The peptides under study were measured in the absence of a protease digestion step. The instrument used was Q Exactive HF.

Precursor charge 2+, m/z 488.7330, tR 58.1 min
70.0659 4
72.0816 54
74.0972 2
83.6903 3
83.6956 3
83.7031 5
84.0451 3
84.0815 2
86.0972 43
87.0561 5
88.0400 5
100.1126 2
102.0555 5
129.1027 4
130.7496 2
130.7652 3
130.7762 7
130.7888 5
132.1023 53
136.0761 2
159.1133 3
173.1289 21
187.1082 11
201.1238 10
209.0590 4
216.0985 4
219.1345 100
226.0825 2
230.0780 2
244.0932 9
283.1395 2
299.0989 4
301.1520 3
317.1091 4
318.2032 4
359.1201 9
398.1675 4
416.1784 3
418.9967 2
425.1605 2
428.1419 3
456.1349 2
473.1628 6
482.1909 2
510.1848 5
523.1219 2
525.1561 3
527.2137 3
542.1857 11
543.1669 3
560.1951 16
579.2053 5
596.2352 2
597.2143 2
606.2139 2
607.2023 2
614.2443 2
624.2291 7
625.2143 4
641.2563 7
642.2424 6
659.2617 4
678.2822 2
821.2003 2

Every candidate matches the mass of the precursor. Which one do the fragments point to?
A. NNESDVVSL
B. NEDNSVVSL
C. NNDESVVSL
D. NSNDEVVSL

Candidate B. Matches (b and y ions) = 5 for A, 8 for B, 6 for C and 5 for D.

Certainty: confident
Interpreted peaks:
m/z 72.0816: immonium V
m/z 84.0451: immonium E-H2O
m/z 86.0972: immonium L/I
m/z 87.0561: a1
m/z 88.0400: immonium D
m/z 102.0555: immonium E
m/z 132.1023: y1
m/z 159.1133: internal SV-CO
m/z 187.1082: internal SV
m/z 201.1238: y2-H2O
m/z 216.0985: a2
m/z 219.1345: y2
m/z 226.0825: b2-H2O
m/z 230.0780: internal DN
m/z 244.0932: b2
m/z 283.1395: internal NSV-H2O
m/z 299.0989: internal DNS-H2O
m/z 301.1520: internal NSV
m/z 317.1091: internal DNS
m/z 318.2032: y3
m/z 359.1201: b3
m/z 416.1784: internal DNSV
m/z 456.1349: b4-NH3
m/z 473.1628: b4
m/z 542.1857: b5-H2O
m/z 543.1669: b5-NH3
m/z 560.1951: b5
m/z 641.2563: b6-H2O
m/z 642.2424: b6-NH3
m/z 659.2617: b6